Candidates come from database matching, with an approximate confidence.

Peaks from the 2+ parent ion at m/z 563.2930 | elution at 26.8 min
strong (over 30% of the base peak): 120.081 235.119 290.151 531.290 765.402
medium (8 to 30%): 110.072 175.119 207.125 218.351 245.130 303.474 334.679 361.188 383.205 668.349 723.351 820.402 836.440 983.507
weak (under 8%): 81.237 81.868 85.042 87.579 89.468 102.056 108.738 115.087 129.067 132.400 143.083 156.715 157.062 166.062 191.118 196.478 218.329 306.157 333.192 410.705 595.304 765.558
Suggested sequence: AAFAPHPTTGR
Conf.: confident
Modifications: none
Molecular formula: C50H76N16O14
Monoisotopic mass: 1124.5727 Da
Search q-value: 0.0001
Residues the ladder does not order: P7-T8, T9-G10
Peak annotations:
110.072 imm. H
115.087 a2
120.081 imm. F
143.083 b2
175.119 y1
207.125 internal PH-CO
235.119 internal PH
290.151 b3
306.157 internal APH
333.192 y3
334.679 y6^2
361.188 b4
383.205 y7^2
531.290 y5
595.304 b6
668.349 y6
765.402 y7
836.440 y8
983.507 y9

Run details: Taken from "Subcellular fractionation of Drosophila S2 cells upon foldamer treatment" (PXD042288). In terms of species, the sample is from Drosophila melanogaster. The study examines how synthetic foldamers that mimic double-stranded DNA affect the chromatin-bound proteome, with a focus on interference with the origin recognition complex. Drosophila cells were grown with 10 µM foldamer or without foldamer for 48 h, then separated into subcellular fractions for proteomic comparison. Sample details: material: cultured cells; medium: Schneider's Drosophila medium; time: 48 h. The digesting enzyme was trypsin. How were the spectra acquired? On Q Exactive HF, using HCD.